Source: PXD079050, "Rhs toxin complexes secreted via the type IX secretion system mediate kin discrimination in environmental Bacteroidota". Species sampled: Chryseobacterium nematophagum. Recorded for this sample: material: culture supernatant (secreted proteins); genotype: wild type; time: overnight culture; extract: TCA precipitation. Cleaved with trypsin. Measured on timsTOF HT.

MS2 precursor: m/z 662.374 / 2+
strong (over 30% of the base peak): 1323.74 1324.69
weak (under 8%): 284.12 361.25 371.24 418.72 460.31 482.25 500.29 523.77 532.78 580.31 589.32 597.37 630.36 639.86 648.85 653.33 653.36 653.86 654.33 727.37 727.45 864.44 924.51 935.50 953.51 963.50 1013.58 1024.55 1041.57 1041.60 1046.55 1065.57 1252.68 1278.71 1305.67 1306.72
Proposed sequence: ITRPGSDHVTLK
Probability correct: 99%
Monoisotopic mass: 1322.7306 Da | Cleavages seen: 6 of 11 | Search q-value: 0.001 | Measured neutral mass: 1322.733 Da | Order not shown by the fragments: I1-R3, P4-D7
Interpreted peaks: 361.25 is y3, 371.24 is b3, 460.31 is y4, 482.25 is b9^2, 523.77 is b10-H2O^2, 532.78 is b10^2, 580.31 is b11-H2O^2, 589.32 is b11^2, 597.37 is y5, 653.36 is parent-H2O^2, 653.86 is parent-NH3^2, 727.37 is b7, 864.44 is b8, 935.50 is y9-H2O, 953.51 is y9, 963.50 is b9, 1046.55 is b10-H2O, 1323.74 is parent